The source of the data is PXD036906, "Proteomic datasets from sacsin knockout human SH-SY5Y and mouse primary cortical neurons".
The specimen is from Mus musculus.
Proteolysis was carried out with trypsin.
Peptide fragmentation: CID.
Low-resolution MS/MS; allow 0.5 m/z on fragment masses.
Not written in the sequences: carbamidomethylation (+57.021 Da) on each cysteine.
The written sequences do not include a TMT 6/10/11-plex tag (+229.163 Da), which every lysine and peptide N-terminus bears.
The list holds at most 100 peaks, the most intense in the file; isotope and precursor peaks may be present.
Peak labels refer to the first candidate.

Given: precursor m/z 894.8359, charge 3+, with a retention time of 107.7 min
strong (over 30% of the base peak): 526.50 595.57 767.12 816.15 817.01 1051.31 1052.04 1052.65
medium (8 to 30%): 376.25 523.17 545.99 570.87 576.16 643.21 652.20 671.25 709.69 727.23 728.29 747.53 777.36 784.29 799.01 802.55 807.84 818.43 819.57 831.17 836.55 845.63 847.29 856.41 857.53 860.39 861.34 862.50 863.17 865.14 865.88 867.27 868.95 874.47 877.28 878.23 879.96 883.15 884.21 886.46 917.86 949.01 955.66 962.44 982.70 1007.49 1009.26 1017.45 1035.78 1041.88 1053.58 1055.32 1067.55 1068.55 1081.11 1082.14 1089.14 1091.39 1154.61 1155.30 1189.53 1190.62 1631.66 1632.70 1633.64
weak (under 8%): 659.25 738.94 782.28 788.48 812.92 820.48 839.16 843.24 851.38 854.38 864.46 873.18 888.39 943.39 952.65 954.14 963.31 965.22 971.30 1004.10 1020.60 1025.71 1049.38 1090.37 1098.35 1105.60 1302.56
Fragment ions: 376.25 is y1+ +K; 523.17 is y2+ +F; 727.23 is y4+ +GF; 1051.31 is y7+ +PVQ; 526.50 is y7++; 747.53 is y11++; 917.86 is y15++; 962.44 is b6+; 1189.53 is b9+ +GAV; 595.57 is b9++; 1302.56 is b10+ +L; 767.12 is b12++ +DD; 1631.66 is b13+ +V; 816.15 is b13++; 865.14 is b14++ +P; 652.20 is y3-H2O+ or b10++; 728.29 is y4+ 13C; 963.31 is b6+ 13C; 1190.62 is b9+ 13C
Possible identities:
1. ISYQQLGAVLDDVPVQGFFK	0.90
PTMs: only the fixed ones
Formula: C120[13C]8H198N26[15N]2O34
Theoretical neutral mass: 2681.4834 Da
Error: +0.9 ppm
Bond coverage: 10 of 19
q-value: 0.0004
Protein: Protein RRP5 homolog (Pdcd11, Q6NS46)